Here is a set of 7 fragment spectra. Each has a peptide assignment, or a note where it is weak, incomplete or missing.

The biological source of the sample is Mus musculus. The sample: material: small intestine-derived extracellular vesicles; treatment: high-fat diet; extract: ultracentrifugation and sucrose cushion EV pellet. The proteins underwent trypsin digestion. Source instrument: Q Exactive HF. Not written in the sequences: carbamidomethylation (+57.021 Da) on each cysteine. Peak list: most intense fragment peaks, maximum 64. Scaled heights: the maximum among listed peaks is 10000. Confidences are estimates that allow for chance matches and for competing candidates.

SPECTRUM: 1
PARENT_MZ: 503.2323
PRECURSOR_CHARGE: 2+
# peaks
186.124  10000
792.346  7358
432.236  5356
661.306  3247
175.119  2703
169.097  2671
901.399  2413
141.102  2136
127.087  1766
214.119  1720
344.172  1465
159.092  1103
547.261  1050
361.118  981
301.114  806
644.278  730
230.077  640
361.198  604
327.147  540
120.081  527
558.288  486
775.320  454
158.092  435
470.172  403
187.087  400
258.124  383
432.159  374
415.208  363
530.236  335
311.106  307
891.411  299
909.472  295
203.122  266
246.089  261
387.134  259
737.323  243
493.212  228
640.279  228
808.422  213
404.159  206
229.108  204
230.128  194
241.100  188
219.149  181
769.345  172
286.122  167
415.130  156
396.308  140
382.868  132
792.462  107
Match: NVMNDAWR
Confidence in the match: very high, 99%
Organism: Mus musculus | Neutral mass: 1004.450 Da
Ion assignments: {"y1-NH3": 158.092, "imm. W": 159.092, "y1": 175.119, "a2": 186.124, "b2": 214.119, "int(ND)": 230.077, "int(AW-CO)": 230.128, "int(MN)": 246.089, "int(AW)": 258.124, "int(NDA)": 301.114, "b3-H2O": 327.147, "y2-NH3": 344.172, "int(MND)": 361.118, "y2": 361.198, "y3-NH3": 415.208, "y3": 432.236, "y4-NH3": 530.236, "y4": 547.261, "y5-NH3": 644.278, "y5": 661.306, "y6-NH3": 775.320, "y6": 792.346, "y7": 891.411}

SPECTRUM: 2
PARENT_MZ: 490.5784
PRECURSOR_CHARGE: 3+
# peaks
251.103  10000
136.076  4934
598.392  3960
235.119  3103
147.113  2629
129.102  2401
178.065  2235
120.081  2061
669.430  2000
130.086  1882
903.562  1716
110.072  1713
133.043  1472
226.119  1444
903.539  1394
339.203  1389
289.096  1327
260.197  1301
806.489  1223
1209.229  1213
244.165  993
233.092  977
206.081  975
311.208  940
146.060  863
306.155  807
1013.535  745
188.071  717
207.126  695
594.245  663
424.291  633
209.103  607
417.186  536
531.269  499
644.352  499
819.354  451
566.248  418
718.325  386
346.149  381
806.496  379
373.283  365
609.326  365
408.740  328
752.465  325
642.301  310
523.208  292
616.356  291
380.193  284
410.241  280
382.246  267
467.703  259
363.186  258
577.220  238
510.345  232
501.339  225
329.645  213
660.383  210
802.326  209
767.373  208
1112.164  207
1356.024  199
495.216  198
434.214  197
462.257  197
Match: DYCQPHAPGALLK
Confidence in the match: very high, 99%
Neutral mass: 1468.713 Da
Ion assignments: {"imm. H": 110.072, "y1-H2O": 129.102, "y1-NH3": 130.086, "imm. C(cam)": 133.043, "imm. Y": 136.076, "y1": 147.113, "int(PH-CO)": 207.126, "int(HA)": 209.103, "int(QP)": 226.119, "int(PH)": 235.119, "a2": 251.103, "y2": 260.197, "int(CQ)": 289.096, "int(PHA)": 306.155, "int(PGAL)": 339.203, "y3": 373.283, "int(QPHA)": 434.214, "y5": 501.339, "int(CQPH)": 523.208, "int(PHAPGA)": 531.269, "y6": 598.392, "y7": 669.430, "y8": 806.489, "y9": 903.539}

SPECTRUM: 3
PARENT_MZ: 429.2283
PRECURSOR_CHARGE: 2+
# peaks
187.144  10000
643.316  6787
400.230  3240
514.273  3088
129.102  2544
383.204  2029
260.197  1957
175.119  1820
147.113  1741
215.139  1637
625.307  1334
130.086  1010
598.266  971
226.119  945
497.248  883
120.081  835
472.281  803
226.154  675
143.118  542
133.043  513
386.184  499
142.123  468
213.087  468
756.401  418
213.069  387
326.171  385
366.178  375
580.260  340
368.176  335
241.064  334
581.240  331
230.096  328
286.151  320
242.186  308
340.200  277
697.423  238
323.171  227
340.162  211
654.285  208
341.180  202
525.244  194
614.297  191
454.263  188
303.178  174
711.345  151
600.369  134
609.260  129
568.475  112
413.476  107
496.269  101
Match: TLENPQR
Confidence in the match: very high, 99%
Organism: Mus musculus | Neutral mass: 856.442 Da
Ion assignments: {"y1": 175.119, "a2": 187.144, "b2": 215.139, "int(PQ)": 226.119, "y2-NH3": 286.151, "y2": 303.178, "b3-H2O": 326.171, "int(NPQ)": 340.162, "y3-NH3": 383.204, "y3": 400.230, "y4-NH3": 497.248, "y4": 514.273, "y5-H2O": 625.307, "y5": 643.316, "y6": 756.401}

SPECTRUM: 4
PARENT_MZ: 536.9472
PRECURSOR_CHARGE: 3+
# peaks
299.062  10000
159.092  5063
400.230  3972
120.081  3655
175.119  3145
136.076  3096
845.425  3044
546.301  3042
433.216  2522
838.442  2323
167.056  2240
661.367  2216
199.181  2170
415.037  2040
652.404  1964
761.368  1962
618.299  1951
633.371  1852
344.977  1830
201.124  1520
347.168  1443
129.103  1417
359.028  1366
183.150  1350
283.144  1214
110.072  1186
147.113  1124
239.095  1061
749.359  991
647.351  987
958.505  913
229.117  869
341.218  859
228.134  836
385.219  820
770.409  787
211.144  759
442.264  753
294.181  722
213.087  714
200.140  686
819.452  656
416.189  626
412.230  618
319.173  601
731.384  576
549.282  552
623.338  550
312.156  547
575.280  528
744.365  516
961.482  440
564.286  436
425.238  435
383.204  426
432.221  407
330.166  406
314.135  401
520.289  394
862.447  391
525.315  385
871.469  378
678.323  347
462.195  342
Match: no reliable match
Neutral mass: 1607.820 Da

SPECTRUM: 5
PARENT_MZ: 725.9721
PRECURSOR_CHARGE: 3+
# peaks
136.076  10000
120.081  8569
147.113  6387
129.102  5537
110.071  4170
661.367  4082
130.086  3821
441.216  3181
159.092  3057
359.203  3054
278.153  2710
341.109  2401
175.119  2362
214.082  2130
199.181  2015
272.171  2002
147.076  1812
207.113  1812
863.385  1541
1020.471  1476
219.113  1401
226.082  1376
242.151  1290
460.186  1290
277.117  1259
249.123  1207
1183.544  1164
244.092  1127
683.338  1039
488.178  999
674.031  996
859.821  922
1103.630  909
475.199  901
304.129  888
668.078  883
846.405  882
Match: GSSSFECTHYSSYLEYMK
Confidence in the match: high, 90%
Organism: Mus musculus | Neutral mass: 2174.894 Da
Ion assignments: {"imm. H": 110.071, "imm. F": 120.081, "y1-H2O": 129.102, "y1-NH3": 130.086, "imm. Y": 136.076, "y1": 147.113, "b3-H2O": 214.082, "y4-NH3++": 277.117, "y2": 278.153, "y3": 441.216, "y5": 683.338, "y6": 846.405, "y8": 1020.471}

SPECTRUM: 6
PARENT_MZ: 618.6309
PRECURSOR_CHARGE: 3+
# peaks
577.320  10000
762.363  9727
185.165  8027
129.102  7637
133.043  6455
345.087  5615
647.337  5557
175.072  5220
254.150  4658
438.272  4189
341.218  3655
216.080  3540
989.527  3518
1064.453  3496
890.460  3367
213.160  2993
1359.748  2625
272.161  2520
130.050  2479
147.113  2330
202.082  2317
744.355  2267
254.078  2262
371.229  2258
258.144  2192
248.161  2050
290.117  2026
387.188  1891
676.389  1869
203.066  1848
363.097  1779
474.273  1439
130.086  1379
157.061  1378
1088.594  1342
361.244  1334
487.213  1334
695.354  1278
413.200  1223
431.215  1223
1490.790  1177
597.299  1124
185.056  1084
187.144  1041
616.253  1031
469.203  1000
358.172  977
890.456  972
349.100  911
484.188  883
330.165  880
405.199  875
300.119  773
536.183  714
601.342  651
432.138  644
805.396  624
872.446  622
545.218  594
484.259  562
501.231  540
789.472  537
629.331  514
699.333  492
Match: unassigned
Neutral mass: 1852.871 Da

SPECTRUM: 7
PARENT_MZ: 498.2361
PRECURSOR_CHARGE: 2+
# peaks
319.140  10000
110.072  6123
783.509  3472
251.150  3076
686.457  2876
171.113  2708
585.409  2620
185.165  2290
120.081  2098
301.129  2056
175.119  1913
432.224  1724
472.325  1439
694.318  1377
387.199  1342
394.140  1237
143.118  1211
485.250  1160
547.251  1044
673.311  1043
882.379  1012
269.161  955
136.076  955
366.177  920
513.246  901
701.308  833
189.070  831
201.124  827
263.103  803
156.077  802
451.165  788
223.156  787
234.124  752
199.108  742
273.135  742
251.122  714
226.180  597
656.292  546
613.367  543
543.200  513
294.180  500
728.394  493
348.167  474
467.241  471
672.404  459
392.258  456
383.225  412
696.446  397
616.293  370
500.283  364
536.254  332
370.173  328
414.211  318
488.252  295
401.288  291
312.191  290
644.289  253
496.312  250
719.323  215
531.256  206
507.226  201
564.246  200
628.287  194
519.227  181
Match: unassigned
Neutral mass: 994.458 Da